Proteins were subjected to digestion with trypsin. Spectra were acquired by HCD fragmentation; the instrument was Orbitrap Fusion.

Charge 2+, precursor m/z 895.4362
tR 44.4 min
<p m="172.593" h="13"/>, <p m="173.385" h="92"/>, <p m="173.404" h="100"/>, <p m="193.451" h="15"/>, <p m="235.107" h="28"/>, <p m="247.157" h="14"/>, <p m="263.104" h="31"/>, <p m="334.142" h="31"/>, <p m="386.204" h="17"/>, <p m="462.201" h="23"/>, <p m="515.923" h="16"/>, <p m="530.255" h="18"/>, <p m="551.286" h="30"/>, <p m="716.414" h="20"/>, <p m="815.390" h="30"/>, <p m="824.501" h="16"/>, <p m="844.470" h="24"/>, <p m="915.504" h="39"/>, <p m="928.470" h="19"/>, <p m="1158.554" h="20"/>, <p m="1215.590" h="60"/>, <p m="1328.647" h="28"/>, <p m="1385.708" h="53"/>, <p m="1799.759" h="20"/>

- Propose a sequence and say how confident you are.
  DFAAGLGETITYFEQK - 99%

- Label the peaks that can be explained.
  235.107 -> a2; 263.104 -> b2; 334.142 -> b3; 386.204 -> y3-H2O; 462.201 -> b5; 551.286 -> y4; 815.390 -> y6; 928.470 -> y7; 1158.554 -> y9; 1215.590 -> y10; 1328.647 -> y11; 1385.708 -> y12

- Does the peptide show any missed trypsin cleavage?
  Missed sites: 0.

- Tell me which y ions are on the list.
  y4, y6, y7, y9, y10, y11 and y12.

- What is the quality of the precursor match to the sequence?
  A theoretical m/z of 895.4358 puts the error at +0.5 ppm.